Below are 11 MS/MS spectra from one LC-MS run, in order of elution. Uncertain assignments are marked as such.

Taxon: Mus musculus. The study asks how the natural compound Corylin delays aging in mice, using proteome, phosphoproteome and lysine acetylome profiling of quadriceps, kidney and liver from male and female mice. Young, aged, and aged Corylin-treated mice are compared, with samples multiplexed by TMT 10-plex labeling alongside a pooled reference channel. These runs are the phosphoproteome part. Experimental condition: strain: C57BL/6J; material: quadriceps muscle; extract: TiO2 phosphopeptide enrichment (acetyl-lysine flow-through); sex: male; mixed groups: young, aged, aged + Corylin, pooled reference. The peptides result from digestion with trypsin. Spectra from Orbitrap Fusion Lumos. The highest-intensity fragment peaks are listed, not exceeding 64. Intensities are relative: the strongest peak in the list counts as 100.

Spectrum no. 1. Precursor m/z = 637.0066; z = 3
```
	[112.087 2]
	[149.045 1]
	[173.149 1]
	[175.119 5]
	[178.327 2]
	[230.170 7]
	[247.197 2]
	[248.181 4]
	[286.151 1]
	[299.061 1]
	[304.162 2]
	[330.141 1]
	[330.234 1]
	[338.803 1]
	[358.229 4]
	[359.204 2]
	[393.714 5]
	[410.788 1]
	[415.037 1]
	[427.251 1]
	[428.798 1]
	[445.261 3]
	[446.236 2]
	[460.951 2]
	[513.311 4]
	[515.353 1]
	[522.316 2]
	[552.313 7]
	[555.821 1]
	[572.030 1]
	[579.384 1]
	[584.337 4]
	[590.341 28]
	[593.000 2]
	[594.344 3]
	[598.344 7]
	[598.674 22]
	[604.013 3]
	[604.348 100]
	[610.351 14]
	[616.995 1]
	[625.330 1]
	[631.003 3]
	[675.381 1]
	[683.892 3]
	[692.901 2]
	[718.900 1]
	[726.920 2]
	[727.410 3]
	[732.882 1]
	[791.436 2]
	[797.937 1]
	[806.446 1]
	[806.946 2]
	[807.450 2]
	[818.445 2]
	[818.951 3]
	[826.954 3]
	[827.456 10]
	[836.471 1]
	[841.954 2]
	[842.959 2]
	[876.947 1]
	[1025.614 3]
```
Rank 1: (+229.16)-QSPGK(+229.16)S(+79.97)PSRSPSR (prob. 0.95)
Calculated mass: 1907.9984 Da
Intensity explained: 49%
Bonds covered: 6 of 12
Residues the ladder does not order: P3-S6, P7-R9, P11-S12
Ion assignments:
mz,ion
112.087,Imm-R-NH3
175.119,y1
230.170,whole tag
330.234,a1
358.229,b1
359.204,y3
393.714,y7^2
427.251,b2-H2O
445.261,b2
446.236,y4
513.311,b6-H3PO4^2
604.348,prec-H3PO4^3
631.003,prec-H2O^3
683.892,y11-H3PO4^2
726.920,b10-H3PO4^2
727.410,y12-H3PO4^2
732.882,y11^2
1025.614,b6-H3PO4

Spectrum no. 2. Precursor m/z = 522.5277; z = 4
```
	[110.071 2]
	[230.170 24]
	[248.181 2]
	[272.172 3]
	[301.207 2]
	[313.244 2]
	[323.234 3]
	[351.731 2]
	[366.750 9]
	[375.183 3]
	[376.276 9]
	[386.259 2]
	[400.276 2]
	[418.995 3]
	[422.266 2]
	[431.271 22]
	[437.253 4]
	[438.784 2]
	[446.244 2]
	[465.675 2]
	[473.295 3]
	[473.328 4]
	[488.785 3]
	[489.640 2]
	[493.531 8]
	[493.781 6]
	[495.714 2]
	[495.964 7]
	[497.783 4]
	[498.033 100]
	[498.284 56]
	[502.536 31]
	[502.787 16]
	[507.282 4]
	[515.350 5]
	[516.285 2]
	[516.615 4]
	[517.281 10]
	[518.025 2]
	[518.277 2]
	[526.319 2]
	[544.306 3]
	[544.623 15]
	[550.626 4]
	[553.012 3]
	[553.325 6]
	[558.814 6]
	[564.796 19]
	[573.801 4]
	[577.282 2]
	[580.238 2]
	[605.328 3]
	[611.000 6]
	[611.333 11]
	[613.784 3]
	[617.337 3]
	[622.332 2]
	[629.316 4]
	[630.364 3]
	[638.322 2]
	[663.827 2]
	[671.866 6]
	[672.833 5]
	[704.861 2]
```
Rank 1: (+229.16)-ESALSRAS(+79.97)DESLRK(+229.16) (prob. 0.95)
Calculated mass: 2086.0825 Da
Intensity explained: 60%
Bonds covered: 9 of 13
Residues the ladder does not order: E1-S2, S5-R6, A7-S8, L12-R13
Ion assignments:
mz,ion
230.170,whole tag
323.234,y3^2
366.750,y4^2
376.276,y1
422.266,y5-H2O^2
431.271,y5^2
437.253,b6^2
446.244,b2
488.785,y6^2
498.033,prec-H3PO4^4
498.284,prec-H3PO4^4 iso1
507.282,b8-H3PO4^2
515.350,y2-NH3
517.281,b3
518.025,prec-H2O^4
518.277,prec-H2O^4 iso1
558.814,y8-H3PO4^2
564.796,b9-H3PO4^2
613.784,b9^2
629.316,b10-H3PO4^2
630.364,b4
672.833,b11-H3PO4^2

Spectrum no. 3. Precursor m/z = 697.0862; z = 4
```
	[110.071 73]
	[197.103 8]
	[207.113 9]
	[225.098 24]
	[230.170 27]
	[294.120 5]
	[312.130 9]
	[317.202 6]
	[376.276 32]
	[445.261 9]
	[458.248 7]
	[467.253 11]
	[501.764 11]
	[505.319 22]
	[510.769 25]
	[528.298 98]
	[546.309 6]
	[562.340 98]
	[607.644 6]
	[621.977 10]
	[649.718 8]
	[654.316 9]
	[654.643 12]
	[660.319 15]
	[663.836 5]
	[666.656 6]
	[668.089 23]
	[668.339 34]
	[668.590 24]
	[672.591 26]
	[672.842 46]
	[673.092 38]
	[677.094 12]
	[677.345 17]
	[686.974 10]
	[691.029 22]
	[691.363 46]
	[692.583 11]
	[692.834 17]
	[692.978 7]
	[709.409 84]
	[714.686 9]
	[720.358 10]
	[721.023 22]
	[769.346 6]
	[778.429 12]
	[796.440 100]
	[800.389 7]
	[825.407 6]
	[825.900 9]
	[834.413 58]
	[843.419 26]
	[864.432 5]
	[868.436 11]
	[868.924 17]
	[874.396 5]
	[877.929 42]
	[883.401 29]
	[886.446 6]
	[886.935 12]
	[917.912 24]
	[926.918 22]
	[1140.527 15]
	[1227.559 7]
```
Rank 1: (+229.16)-SQTPQDT(+79.97)NRAEIDSHSFGEK(+229.16) (prob. 0.80); else (+229.16)-SQT(+79.97)PQDTNRAEIDSHSFGEK(+229.16) (prob. 0.20)
The peaks do not settle the modification site.
Ion assignments (top candidate):
mz,ion
110.071,Imm-H
197.103,internal-SH-CO
225.098,internal-SH
230.170,whole tag
294.120,internal-SHS-H2O
312.130,internal-SHS
317.202,b1
376.276,y1
445.261,b2
458.248,y6-H2O^2
467.253,y6^2
501.764,y7-H2O^2
505.319,y2
510.769,y7^2
528.298,b3-H2O
546.309,b3
562.340,y3
672.591,prec-H3PO4^4
672.842,prec-H3PO4^4 iso1
673.092,prec-H3PO4^4 iso2
692.583,prec-H2O^4
692.834,prec-NH3^4
692.978,b16^3
709.409,y4
720.358,b11-H3PO4^2
769.346,b11^2
778.429,y5-H2O
796.440,y5
834.413,b13-H3PO4^2
868.436,b6-H2O
874.396,b13-H2O^2
877.929,b14-H3PO4^2
883.401,b13^2
886.446,b6
917.912,b14-H2O^2
926.918,b14^2

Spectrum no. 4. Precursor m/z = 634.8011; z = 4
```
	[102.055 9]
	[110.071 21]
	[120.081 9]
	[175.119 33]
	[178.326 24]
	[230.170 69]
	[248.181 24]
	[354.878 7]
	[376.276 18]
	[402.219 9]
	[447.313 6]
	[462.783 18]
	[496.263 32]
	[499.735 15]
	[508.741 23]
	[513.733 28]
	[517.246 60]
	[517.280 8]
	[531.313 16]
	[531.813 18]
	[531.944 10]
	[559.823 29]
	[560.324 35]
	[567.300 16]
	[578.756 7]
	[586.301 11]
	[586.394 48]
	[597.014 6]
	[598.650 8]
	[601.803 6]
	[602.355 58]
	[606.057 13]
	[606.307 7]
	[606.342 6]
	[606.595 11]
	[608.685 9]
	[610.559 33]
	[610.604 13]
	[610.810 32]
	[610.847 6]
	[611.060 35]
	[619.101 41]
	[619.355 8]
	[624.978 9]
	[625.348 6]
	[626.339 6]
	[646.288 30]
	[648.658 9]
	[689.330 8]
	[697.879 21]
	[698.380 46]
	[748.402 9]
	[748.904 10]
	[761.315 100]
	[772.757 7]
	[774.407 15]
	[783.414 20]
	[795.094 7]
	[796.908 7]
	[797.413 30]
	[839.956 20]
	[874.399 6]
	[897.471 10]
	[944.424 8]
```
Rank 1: (+229.16)-GDDEDIS(+79.97)TEFGHK(+229.16)APSHR (prob. 0.85); else (+229.16)-GDDEDIST(+79.97)EFGHK(+229.16)APSHR (prob. 0.10)
The peaks do not settle the modification site.
Calculated mass: 2535.1797 Da
Intensity explained: 43%
Bonds covered: 13 of 17
Residues the ladder does not order: G1-D2, E9-F10, P15-H17
Ion assignments (top candidate):
mz,ion
102.055,Imm-E
110.071,Imm-H
120.081,Imm-F
175.119,y1
230.170,whole tag
402.219,b2
462.783,y6^2
496.263,y4
517.246,b3
531.313,y7^2
531.813,y7^2 iso1
559.823,y8^2
560.324,y8^2 iso1
567.300,y5
646.288,b4
697.879,y10^2
748.402,y11^2
748.904,y11^2 iso1
761.315,b5
874.399,b6

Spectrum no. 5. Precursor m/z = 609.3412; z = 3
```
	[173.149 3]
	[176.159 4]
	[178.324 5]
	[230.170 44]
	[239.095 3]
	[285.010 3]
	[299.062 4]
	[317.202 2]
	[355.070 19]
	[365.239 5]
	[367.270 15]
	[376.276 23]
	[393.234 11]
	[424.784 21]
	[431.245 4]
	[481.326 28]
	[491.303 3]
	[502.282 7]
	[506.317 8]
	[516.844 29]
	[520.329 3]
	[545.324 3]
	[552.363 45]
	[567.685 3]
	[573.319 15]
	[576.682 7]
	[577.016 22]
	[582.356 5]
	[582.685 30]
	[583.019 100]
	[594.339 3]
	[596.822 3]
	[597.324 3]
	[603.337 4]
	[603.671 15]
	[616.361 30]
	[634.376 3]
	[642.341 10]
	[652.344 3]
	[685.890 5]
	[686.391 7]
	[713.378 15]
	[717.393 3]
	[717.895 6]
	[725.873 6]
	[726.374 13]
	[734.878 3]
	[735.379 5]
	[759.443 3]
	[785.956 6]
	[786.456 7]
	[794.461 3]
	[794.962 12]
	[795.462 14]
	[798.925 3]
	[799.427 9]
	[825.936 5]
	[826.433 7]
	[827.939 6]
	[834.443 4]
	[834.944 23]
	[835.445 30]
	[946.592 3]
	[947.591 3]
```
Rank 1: (+229.16)-YLQTY(+79.97)K(+229.16)DK(+229.16) (prob. 0.80); else (+229.16)-YLQT(+79.97)YK(+229.16)DK(+229.16) (prob. 0.20)
The peaks do not settle the modification site.
Ion assignments (top candidate):
mz,ion
230.170,whole tag
365.239,a1
376.276,y1
393.234,b1
424.784,y3^2
491.303,y2
506.317,b2
576.682,prec-H3PO4^3
596.822,y5^2
597.324,y5^2 iso1
603.337,prec-H2O^3
603.671,prec-NH3^3
616.361,b3-H2O
634.376,b3
652.344,y6-NH3^2
717.393,y7^2
725.873,b7^2

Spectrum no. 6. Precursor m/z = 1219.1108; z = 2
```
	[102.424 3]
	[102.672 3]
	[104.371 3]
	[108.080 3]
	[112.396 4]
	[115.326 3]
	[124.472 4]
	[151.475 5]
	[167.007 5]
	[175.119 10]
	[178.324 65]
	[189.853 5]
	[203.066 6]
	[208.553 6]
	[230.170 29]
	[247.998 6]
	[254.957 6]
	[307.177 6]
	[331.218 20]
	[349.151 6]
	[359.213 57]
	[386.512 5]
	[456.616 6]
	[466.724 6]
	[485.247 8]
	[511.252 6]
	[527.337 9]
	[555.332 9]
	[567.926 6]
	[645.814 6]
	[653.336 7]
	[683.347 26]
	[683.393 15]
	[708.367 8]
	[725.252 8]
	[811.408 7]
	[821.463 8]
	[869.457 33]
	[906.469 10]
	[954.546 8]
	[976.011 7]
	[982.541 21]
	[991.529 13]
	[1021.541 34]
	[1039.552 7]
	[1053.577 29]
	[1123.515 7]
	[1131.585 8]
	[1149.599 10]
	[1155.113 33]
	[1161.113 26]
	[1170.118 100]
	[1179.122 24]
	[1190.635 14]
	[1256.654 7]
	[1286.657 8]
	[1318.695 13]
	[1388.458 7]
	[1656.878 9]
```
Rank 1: (+229.16)-EPVQGEIAHQPLQPTGPS(+79.97)SR (prob. 0.50); else (+229.16)-EPVQGEIAHQPLQPTGPSS(+79.97)R (prob. 0.45)
The peaks do not settle the modification site.
Ion assignments (top candidate):
mz,ion
175.119,y1
230.170,whole tag
331.218,a1
359.213,b1
485.247,y5-H3PO4
511.252,internal-PVQGE
527.337,a3
555.332,b3
683.347,y7-H3PO4
683.393,b4
811.408,y8-H3PO4
869.457,b6
954.546,a7
982.541,b7
1021.541,y10-H3PO4
1039.552,b18-H3PO4^2
1053.577,b8
1149.599,y11-H3PO4
1170.118,prec-H3PO4^2
1190.635,b9
1286.657,y12-H3PO4
1318.695,b10
1656.878,b13

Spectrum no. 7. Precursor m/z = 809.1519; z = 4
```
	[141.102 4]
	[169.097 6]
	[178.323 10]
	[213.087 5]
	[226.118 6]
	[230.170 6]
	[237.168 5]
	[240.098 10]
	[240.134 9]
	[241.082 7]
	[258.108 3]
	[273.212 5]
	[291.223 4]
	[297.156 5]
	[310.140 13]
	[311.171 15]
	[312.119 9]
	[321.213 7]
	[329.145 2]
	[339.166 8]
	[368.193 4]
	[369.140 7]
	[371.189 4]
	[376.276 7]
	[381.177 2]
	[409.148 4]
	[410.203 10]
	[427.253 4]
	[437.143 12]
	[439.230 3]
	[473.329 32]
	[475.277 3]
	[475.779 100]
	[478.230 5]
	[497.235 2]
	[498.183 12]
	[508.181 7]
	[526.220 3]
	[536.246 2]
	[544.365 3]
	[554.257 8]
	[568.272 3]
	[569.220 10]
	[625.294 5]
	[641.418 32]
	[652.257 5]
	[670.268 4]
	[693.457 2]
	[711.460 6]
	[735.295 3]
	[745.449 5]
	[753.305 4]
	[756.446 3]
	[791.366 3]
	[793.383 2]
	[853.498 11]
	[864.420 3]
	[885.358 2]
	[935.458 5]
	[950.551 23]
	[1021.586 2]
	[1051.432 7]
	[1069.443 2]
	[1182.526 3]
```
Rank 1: (+42.01)-MSEAGEATTGGTTLPQAAADAPAAAPPDPAPK(+229.16) (prob. 0.90)
Calculated mass: 3232.5761 Da
Intensity explained: 64%
Bonds covered: 8 of 31
Residues the ladder does not order: M1-A24
Ion assignments:
mz,ion
141.102,internal-AP-CO
169.097,internal-AP
213.087,internal-PD
226.118,internal-PQ
230.170,whole tag
237.168,y2^2
240.098,internal-EAG-H2O
240.134,internal-APA
258.108,internal-EAG
297.156,internal-PQA
310.140,internal-PPD
311.171,internal-APAA
321.213,y4^2
329.145,internal-AGEA
368.193,internal-PQAA
376.276,y1
381.177,internal-APPD
427.253,y6^2
439.230,internal-PQAAA
473.329,y2
475.779,y7^2
478.230,internal-PPDPA
544.365,y3
554.257,internal-PQAAAD
641.418,y4
756.446,y5
853.498,y6
950.551,y7
1021.586,y8

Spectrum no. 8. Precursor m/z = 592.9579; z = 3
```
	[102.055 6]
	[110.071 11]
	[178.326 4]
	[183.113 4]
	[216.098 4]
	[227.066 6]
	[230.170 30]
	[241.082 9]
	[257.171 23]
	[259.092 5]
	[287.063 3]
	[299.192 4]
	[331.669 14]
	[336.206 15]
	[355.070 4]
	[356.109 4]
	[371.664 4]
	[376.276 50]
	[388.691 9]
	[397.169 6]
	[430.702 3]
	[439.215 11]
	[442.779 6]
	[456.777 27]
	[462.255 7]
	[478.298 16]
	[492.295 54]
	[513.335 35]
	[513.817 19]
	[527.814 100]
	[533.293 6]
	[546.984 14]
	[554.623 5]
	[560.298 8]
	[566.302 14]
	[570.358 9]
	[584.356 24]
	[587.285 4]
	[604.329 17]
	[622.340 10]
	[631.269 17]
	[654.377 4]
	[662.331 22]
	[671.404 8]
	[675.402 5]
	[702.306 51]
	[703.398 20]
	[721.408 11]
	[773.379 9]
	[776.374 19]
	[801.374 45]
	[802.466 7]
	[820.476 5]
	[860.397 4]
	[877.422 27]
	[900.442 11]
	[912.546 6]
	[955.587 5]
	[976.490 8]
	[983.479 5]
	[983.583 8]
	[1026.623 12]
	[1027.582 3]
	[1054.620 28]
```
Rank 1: (+229.16)-S(+79.97)YAAVVTNC(+45.99)HK(+229.16) (prob. 0.99)
Calculated mass: 1775.8506 Da
Intensity explained: 52%
Bonds covered: 9 of 10
Residues the ladder does not order: Y2-A3
Ion assignments:
mz,ion
110.071,Imm-H
216.098,internal-TN
230.170,whole tag
257.171,y2^2
287.063,internal-C(+45.99)H
331.669,y3^2
376.276,y1
388.691,y4^2
397.169,b1
430.702,y5-NH3^2
439.215,y5^2
462.255,b2-H3PO4
513.335,y2
533.293,b3-H3PO4
560.298,prec-H3PO4^3
587.285,prec-NH3^3
604.329,b4-H3PO4
631.269,b3
662.331,y3
702.306,b4
703.398,b5-H3PO4
773.379,a5
776.374,y4
801.374,b5
802.466,b6-H3PO4
860.397,y5-NH3
877.422,y5
900.442,b6
976.490,y6
983.479,b7-H2O

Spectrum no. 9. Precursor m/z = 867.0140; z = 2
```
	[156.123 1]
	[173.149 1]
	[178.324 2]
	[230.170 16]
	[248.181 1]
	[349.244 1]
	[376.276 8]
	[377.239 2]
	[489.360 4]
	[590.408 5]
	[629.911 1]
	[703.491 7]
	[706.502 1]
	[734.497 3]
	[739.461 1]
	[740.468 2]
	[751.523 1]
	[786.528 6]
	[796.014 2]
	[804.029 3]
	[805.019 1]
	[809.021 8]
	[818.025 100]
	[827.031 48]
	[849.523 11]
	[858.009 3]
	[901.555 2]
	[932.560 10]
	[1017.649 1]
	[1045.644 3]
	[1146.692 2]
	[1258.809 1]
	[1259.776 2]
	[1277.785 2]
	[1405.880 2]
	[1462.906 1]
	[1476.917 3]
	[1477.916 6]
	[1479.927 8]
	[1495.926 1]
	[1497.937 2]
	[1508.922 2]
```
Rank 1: (+229.16)-FK(+229.16)DT(+79.97)ITLK(+229.16) (prob. 0.99)
Calculated mass: 1732.0145 Da
Intensity explained: 65%
Bonds covered: 7 of 7
Residues the ladder does not order: none
Ion assignments:
mz,ion
230.170,whole tag
349.244,a1
376.276,y1
377.239,b1
489.360,y2
590.408,y3
629.911,y7-H3PO4^2
703.491,y4
706.502,a2
734.497,b2
786.528,y5-H3PO4
818.025,prec-H3PO4^2
849.523,b3
858.009,prec-H2O^2
901.555,y6-H3PO4
932.560,b4-H3PO4
1045.644,b5-H3PO4
1146.692,b6-H3PO4
1258.809,y7-H3PO4
1259.776,b7-H3PO4

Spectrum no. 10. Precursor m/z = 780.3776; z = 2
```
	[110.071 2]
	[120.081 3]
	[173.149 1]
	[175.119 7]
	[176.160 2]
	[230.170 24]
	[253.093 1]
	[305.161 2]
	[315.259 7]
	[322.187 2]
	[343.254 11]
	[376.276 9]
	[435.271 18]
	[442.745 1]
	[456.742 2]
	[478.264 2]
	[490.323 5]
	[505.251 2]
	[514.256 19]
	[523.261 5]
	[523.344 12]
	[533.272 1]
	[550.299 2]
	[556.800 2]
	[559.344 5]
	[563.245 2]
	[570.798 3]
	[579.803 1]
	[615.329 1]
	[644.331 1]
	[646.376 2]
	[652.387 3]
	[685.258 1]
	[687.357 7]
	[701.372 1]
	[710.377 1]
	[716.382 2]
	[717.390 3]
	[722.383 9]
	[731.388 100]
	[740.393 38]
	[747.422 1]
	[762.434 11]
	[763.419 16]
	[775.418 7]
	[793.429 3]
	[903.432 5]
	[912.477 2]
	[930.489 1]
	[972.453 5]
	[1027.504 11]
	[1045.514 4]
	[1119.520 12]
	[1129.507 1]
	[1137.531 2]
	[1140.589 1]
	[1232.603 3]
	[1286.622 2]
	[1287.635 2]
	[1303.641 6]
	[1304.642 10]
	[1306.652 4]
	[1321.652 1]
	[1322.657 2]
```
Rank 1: (+229.16)-IFS(+79.97)SEHDIFR (prob. 0.99)
Calculated mass: 1558.7384 Da
Intensity explained: 62%
Bonds covered: 8 of 9
Residues the ladder does not order: S4-E5
Ion assignments:
mz,ion
110.071,Imm-H
120.081,Imm-F
175.119,y1
230.170,whole tag
253.093,internal-HD
305.161,y2-NH3
315.259,a1
322.187,y2
343.254,b1
435.271,y3
456.742,b6-H3PO4^2
490.323,b2
514.256,b7-H3PO4^2
533.272,y4-NH3
550.299,y4
559.344,b3-H3PO4
563.245,b7^2
570.798,b8-H3PO4^2
644.331,b9-H3PO4^2
646.376,b4-H3PO4
687.357,y5
731.388,prec-H3PO4^2
775.418,b5-H3PO4
903.432,y7
912.477,b6-H3PO4
972.453,y8-H3PO4
1027.504,b7-H3PO4
1119.520,y9-H3PO4
1140.589,b8-H3PO4

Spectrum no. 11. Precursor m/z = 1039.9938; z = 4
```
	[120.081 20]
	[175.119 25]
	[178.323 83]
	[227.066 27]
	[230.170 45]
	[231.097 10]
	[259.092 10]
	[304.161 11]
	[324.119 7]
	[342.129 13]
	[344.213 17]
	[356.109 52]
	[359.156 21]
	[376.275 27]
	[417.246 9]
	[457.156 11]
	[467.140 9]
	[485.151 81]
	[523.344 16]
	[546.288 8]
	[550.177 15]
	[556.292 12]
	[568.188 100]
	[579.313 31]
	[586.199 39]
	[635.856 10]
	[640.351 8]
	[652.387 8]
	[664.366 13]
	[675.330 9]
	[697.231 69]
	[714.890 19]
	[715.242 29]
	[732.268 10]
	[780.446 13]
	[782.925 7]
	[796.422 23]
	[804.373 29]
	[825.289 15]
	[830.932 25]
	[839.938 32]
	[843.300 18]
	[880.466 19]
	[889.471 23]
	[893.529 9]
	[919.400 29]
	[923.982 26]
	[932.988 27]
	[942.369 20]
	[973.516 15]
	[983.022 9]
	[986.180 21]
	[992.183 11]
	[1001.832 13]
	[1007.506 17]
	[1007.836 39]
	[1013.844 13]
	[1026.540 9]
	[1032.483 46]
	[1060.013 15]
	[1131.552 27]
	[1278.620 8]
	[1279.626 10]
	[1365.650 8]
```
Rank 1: (+229.16)-NPDK(+229.16)EDLGTYSVS(+79.97)VSDTDGVSSSFVLDEEELER (prob. 0.20); else (+229.16)-NPDK(+229.16)EDLGTYSVSVSDTDGVSS(+79.97)SFVLDEEELER (prob. 0.20); else (+229.16)-NPDK(+229.16)EDLGTYS(+79.97)VSVSDTDGVSSSFVLDEEELER (prob. 0.15); else (+229.16)-NPDK(+229.16)EDLGTYSVSVSDTDGVS(+79.97)SSFVLDEEELER (prob. 0.15); else another sequence or form (prob. 0.30)
The peaks do not settle the modification site.
Ion assignments (top candidate):
mz,ion
120.081,Imm-F
175.119,y1
230.170,whole tag
304.161,y2
344.213,b1
359.156,internal-DGVS
417.246,y3
546.288,y4
556.292,b3
579.313,b6^2
635.856,b7^2
664.366,b8^2
675.330,y5
714.890,b9^2
796.422,b10^2
804.373,y6
830.932,b11-H2O^2
839.938,b11^2
880.466,b12-H2O^2
889.471,b12^2
919.400,y7
923.982,b13-H3PO4^2
973.516,b14-H3PO4^2
1032.483,y8
1131.552,y9
1278.620,y10
1279.626,y10 iso1
1365.650,y11